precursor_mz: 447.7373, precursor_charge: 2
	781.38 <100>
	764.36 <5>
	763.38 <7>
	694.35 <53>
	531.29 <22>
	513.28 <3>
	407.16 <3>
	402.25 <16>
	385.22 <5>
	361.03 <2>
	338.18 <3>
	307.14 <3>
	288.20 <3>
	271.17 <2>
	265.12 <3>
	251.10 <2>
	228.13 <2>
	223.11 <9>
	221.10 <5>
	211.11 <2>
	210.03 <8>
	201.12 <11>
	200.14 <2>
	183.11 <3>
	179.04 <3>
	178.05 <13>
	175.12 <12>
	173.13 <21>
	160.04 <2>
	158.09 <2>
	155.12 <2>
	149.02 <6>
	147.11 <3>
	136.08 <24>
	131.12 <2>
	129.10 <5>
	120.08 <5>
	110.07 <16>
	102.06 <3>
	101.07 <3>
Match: ISYENLR
Assignment confidence: 99%
Elemental formula: C39H63N11O13
Calculated monoisotopic mass: 893.4607 Da
Error: -0.7 ppm
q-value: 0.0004
Precursor neutral mass: 893.460 Da
Order not shown by the fragments: none
Annotation: Imm-E = 102.06; Imm-Y = 136.08; y1-NH3+ = 158.09; a2+ = 173.13; y1+ = 175.12; b2-H2O+ = 183.11; int NL-CO = 200.14; b2+ = 201.12; int SY-CO = 223.11; int NL = 228.13; int SY = 251.10; y2-NH3+ = 271.17; y2+ = 288.20; y3-NH3+ = 385.22; y3+ = 402.25; int YEN = 407.16; y4-H2O+ = 513.28; y4+ = 531.29; y5+ = 694.35; y6-H2O+ = 763.38; y6-NH3+ = 764.36; y6+ = 781.38

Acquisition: The proteins underwent trypsin digestion. The instrument in this experiment was Q Exactive; ions were fragmented by HCD.